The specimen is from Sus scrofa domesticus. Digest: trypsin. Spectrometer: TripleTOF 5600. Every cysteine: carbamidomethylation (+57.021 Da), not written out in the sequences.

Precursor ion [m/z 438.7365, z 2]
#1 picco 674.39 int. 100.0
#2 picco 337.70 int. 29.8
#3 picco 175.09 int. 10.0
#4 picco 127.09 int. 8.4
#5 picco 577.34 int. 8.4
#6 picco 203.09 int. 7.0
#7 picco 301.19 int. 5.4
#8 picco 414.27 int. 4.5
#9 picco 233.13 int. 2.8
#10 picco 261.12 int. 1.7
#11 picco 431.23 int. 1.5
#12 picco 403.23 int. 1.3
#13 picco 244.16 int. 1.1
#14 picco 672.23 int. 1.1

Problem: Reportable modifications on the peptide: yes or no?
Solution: No.

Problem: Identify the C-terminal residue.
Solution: Lysine, K.

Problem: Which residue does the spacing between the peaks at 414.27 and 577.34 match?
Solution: Here the gap is 163.07, a match for tyrosine (Y) with its residue mass of 163.06.

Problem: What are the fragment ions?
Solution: a2 (175.09), b2 (203.09), internal-PY-CO (233.13), y2 (244.16), internal-PY (261.12), y3 (301.19), y6++ (337.70), y4 (414.27), internal-PYLG (431.23), y5 (577.34), y6 (674.39)

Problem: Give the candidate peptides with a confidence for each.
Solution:
- AMPYLGPK [99%]

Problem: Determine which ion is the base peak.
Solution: Assignment for m/z 674.39: y6, i.e. the last 6 residues (PYLGPK), charge 1+.